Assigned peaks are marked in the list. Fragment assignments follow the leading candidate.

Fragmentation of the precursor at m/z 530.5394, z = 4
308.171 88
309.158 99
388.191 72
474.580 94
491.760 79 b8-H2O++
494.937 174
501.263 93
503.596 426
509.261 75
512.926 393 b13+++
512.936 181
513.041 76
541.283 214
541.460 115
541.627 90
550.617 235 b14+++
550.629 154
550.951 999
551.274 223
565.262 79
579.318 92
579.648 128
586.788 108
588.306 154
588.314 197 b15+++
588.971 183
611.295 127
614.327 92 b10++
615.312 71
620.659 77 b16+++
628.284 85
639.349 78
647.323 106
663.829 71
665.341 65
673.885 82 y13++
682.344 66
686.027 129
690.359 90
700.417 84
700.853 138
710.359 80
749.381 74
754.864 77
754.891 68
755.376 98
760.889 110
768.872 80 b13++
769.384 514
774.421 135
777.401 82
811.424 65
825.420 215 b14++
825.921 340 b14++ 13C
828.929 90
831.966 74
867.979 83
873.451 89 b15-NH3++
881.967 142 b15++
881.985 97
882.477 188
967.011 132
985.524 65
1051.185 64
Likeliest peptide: [Acetyl]-SSKQHYVKLNDGHLIPALG [fairly confident]
Molecular formula: C95H151N27O28 | Monoisotopic mass: 2118.1222 Da | Share of listed intensity explained: 22% | Bonds covered: 6 of 18 | Protein match: Aldo-keto reductase family 1, member C12 (Akr1c12, Q91X42) | Position in protein: 2-20 | Measured neutral mass: 2118.128 Da

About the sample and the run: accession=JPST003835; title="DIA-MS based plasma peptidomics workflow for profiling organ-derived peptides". The sample originates from Mus musculus. The sample: material: liver; extract: endogenous peptide extract. Measurement was carried out with no protease digestion. Tandem mass spectra were obtained on timsTOF HT.